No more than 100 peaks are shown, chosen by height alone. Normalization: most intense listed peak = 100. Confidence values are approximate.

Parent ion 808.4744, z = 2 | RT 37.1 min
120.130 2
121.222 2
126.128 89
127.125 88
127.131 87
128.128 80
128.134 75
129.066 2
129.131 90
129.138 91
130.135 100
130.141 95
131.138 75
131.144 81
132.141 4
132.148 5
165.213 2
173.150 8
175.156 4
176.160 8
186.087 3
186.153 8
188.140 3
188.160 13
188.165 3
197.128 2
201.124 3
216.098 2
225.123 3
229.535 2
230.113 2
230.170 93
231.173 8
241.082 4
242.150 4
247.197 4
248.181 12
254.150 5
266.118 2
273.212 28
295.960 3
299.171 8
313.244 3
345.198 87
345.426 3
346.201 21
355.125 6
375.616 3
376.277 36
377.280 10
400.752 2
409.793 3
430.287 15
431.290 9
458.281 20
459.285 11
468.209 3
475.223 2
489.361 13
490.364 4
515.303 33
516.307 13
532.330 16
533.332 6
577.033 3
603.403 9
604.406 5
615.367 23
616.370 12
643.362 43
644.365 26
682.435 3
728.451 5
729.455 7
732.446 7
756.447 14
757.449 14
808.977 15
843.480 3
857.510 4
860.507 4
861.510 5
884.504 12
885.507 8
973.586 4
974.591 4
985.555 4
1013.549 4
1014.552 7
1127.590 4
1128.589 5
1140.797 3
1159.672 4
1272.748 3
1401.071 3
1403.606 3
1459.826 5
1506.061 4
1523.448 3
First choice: [+229.1629]-DLGQLQENLK[+229.1629]
Assignment confidence: firm
Molecular formula: C65[13C]8H124N16[15N]2O22 | Calculated monoisotopic mass: 1614.9347 Da | Backbone bonds with an ion: 9 of 9 | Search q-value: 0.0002 | Precursor neutral mass: 1614.934 Da
Fragment matches: tag reporter at 126.128, tag reporter at 127.125, tag reporter at 127.131, tag reporter at 128.128, tag reporter at 128.134, tag reporter at 129.131, tag reporter at 129.138, tag reporter at 130.135, tag reporter at 130.141, tag reporter at 131.138, tag reporter at 131.144, tag reporter iso1 at 132.141, tag reporter iso1 at 132.148, int. GQ at 186.087, intact tag at 230.170, intact tag iso1 at 231.173, int. QL at 242.150, int. LGQ at 299.171, b1 at 345.198, b1 iso1 at 346.201, y1 at 376.277, y1 iso1 at 377.280, a2 at 430.287, a2 iso1 at 431.290, b2 at 458.281, b2 iso1 at 459.285, y2 at 489.361, y2 iso1 at 490.364, b3 at 515.303, b3 iso1 at 516.307, y3 at 603.403, y3 iso1 at 604.406, a4 at 615.367, a4 iso1 at 616.370, b4 at 643.362, b4 iso1 at 644.365, a5 at 728.451, y4 at 732.446, b5 at 756.447, b5 iso1 at 757.449, y5-NH3 at 843.480, y5 at 860.507, b6 at 884.504, b6 iso1 at 885.507, y6 at 973.586, y6 iso1 at 974.591, a7 at 985.555, b7 at 1013.549, b8 at 1127.590

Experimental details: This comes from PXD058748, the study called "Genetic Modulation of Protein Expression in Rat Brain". The sample under study is from Rattus norvegicus. Conditions of this sample: material: whole brain. The peptides result from digestion with trypsin. Tandem mass spectra were obtained on Orbitrap Fusion by means of HCD fragmentation.